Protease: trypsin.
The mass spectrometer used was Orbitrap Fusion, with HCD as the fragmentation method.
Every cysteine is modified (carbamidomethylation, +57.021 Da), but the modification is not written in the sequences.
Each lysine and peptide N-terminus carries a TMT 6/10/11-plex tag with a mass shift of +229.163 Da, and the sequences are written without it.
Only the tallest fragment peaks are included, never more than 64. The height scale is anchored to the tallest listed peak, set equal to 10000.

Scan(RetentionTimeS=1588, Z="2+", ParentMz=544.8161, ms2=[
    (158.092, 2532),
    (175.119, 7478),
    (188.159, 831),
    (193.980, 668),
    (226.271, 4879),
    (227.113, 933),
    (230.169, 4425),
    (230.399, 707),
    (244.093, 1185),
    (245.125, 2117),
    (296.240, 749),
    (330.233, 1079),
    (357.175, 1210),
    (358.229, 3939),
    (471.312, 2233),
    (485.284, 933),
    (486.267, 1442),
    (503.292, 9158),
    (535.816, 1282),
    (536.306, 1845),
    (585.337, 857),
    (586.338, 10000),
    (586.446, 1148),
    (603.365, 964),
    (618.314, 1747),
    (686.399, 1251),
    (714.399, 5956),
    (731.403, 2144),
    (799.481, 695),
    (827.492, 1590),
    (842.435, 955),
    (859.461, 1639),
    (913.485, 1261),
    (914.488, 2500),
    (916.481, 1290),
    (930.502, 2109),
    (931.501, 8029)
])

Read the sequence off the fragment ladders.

Neutral precursor mass: 1087.618 Da, from m/z 544.8161 at charge 2+.

y ladder as read from the C-terminus, with water plus a proton (19.018) as the base:
y1 175.119: +156.101 = R
y? 503.292: +328.173 = a gap (residues unknown)
y? 618.314: +115.022 = D
y? 731.403: +113.089 = L/I
Step from the final y ion to the whole peptide (MH+): 357.22 = Q with the terminal +229.16

b series, N-terminal residue first, counted from a proton (1.007):
b1 358.229: +357.222 = Q with the terminal +229.16
b2 471.312: +113.083 = L/I
b3 586.338: +115.026 = D
b4 714.399: +128.061 = Q
Interval from the last b ion to the full peptide (MH+ less H2O): 356.22 = a gap (residues unknown)

Across the two ladders, b 714.399 to the complement of y 175.119: 200.11 = a gap that may be L/I + S, or T + V (this step gives no order)

Putting the steps together: QLDQ<gap 200.11>R. This is not a full sequence. I and L are not distinguished.

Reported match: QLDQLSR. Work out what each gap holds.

Gap 200.11 -> LS (200.116)
Calculated mass 1087.619 Da; observed 1087.618 Da.

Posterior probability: 99%
Peak identities: b(3) (586.34), y(4) (503.29), y(1) (175.12), b(4) (714.40), whole tag (230.17), b(1) (358.23), y(1)-NH3 (158.09), b(2) (471.31), y(6) (731.40), y(2)-NH3 (245.13), prec-NH3++ (536.31), y(5) (618.31), y(4)-NH3 (486.27), a(4) (686.40), int(LDQ) (357.18), int(DQ) (244.09), a(1) (330.23), y(4)-H2O (485.28)